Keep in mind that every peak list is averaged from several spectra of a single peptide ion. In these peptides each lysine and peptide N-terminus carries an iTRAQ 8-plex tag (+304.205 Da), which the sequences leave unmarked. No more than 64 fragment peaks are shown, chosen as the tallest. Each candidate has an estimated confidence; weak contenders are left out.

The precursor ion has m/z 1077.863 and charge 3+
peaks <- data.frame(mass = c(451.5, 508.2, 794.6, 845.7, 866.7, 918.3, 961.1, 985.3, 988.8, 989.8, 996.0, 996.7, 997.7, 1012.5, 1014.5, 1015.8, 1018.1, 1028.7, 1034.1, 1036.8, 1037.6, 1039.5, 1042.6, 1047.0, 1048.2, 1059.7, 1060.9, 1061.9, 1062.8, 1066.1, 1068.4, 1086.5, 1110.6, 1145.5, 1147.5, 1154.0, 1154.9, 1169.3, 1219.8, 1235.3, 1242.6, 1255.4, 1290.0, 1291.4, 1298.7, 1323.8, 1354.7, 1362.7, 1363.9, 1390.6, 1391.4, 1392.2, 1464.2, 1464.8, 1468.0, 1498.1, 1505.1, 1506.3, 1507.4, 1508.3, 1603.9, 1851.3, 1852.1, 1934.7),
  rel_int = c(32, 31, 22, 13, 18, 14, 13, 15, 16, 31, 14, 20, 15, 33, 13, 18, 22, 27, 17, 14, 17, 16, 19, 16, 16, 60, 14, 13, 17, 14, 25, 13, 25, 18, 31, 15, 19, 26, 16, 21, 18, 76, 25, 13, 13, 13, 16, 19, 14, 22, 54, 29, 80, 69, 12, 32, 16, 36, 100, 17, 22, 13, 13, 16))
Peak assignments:
451.5	y1
794.6	y5
1012.5	y7
1603.9	b12
989.8	b15++
1110.6	b17++
1219.8	b19++
1255.4	b20++
1298.7	b21++
1362.7	b22++
1391.4	b23++
866.7	b5 or b13++
Candidate: SQQAFGYSSEDVQM[Oxidation]VIESMASQGK, probability 0.85; else another sequence or form, probability 0.15
PTMs: oxidation on M14
Calculated mass: 3230.5685 Da
Protein: Ferredoxin-dependent glutamate synthase 1, chloroplastic/mitochondrial (GLU1, Q9ZNZ7)
Location: 555-578
Protein's organism: Arabidopsis thaliana

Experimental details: The origin of the sample is Arabidopsis thaliana. Tandem mass spectra were obtained by CID. Fragment masses are of low resolution, good to about 0.5 m/z.